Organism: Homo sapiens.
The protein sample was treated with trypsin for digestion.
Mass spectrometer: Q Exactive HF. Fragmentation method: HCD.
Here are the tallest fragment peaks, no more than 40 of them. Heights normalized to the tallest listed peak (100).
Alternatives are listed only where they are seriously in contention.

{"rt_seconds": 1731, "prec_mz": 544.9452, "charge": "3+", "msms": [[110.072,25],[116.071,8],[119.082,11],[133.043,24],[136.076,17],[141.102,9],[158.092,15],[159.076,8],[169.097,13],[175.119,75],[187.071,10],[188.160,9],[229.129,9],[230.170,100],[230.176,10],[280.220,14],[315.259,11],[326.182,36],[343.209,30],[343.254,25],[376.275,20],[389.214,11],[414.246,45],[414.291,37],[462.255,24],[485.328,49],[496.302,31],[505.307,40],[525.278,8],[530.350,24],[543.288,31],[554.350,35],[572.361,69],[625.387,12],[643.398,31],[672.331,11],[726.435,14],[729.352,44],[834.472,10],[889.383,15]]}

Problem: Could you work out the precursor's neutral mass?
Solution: A neutral mass of 1631.814 Da follows from (m/z − 1.00728) × 3.

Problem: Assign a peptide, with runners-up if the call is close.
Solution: [TMT6plex]-IAASATC[Carbamidomethyl]GEEAPAR, firm

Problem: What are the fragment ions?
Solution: immonium C(cam) = 133.043; internal AP-CO = 141.102; y1-NH3 = 158.092; internal AS = 159.076; internal AP = 169.097; y1 = 175.119; internal GE = 187.071; y2-NH3 = 229.129; intact tag = 230.170; a1 = 315.259; y3-NH3 = 326.182; y3 = 343.209; b1 = 343.254; y4 = 414.246; b2 = 414.291; b3 = 485.328; y5-H2O = 525.278; y5 = 543.288; b4-H2O = 554.350; b4 = 572.361; b5-H2O = 625.387; b5 = 643.398; y6 = 672.331; b6-H2O = 726.435; y7 = 729.352; y8 = 889.383

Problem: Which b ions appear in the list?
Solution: b1, b2, b3, b4 and b5.